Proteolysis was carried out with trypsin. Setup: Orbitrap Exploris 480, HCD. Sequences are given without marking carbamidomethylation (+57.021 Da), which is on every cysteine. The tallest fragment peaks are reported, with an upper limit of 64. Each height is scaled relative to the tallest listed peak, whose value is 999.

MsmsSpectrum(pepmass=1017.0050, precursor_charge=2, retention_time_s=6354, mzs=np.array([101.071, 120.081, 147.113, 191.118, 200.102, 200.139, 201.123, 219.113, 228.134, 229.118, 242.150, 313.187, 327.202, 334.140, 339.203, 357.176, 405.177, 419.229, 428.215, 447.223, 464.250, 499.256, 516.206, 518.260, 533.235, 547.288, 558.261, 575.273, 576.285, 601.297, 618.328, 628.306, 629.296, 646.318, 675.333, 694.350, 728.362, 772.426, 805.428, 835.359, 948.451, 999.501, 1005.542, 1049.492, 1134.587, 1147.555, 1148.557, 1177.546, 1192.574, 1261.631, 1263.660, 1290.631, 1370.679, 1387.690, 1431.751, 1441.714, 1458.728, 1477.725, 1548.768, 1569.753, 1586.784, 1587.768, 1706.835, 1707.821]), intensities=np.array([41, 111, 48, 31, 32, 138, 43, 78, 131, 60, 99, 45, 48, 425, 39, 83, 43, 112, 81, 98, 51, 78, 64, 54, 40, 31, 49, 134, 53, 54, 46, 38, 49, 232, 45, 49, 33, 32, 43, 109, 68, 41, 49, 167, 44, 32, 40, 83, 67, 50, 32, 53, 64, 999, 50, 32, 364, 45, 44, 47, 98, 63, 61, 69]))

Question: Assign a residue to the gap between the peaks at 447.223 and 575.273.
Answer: The separation is 128.050, consistent with glutamine (Q) at residue mass 128.059.

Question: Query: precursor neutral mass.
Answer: Computed: 2031.995 Da. Method: (m/z − 1.00728) × 2.

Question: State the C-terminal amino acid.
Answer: K, that is, lysine.

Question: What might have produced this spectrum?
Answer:
1. FADLQAPLQTLCEENGVK: 99%

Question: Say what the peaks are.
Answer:
101.071	imm. Q
120.081	imm. F
147.113	y1
191.118	a2
200.102	internal-QA
201.123	internal-DL-28
219.113	b2
229.118	internal-DL
242.150	internal-LQ
313.187	internal-LQA
334.140	b3
339.203	internal-PLQ
357.176	internal-DLQ
419.229	a4
428.215	internal-ADLQ
447.223	b4
547.288	a5
558.261	b5-17
575.273	b5
618.328	a6
628.306	b6-18
629.296	b6-17
646.318	b6
675.333	y6
694.350	y12^2
835.359	y7
948.451	y8
1049.492	y9
1177.546	y10
1290.631	y11
1370.679	y12-17
1387.690	y12
1441.714	y13-17
1458.728	y13
1569.753	y14-17
1586.784	y14

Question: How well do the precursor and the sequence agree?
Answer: +0.9 ppm, based on a calculated m/z of 1017.0040.